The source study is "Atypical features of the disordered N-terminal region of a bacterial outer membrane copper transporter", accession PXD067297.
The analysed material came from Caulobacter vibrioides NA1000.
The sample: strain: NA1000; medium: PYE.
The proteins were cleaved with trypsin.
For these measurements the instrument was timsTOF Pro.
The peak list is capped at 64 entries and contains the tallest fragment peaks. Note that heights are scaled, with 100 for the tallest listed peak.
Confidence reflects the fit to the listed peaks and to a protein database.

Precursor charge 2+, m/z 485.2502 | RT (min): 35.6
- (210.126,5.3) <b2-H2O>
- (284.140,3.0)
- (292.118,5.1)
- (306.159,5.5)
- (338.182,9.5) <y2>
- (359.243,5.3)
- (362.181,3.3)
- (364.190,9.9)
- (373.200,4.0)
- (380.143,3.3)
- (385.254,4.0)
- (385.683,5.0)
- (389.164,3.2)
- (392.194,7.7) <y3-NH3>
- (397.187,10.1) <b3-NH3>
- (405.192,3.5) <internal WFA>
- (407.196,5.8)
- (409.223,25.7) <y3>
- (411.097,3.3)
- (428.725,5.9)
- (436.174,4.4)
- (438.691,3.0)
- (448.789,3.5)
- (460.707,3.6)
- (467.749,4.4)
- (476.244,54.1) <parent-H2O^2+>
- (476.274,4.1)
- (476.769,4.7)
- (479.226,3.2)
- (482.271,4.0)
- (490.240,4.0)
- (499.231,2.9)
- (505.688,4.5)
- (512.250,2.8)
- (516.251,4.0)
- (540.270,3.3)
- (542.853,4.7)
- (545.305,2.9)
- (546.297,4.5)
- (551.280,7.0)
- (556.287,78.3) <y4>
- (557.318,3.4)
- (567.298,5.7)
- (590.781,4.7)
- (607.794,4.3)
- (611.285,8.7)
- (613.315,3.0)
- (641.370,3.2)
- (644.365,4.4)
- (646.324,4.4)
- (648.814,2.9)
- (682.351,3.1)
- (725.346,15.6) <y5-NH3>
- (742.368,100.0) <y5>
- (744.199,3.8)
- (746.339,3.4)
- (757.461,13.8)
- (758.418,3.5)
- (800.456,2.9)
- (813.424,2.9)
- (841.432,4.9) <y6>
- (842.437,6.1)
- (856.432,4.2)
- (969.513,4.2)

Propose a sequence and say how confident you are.
QVWFAYR
Probability correct: 0.99

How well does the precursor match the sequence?
The computed m/z is 485.2507; the error is therefore -1.0 ppm.

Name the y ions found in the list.
y2, y3, y4, y5 and y6.

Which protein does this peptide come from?
RNA pyrophosphohydrolase (rppH, B8H5H3), residues 101 to 107.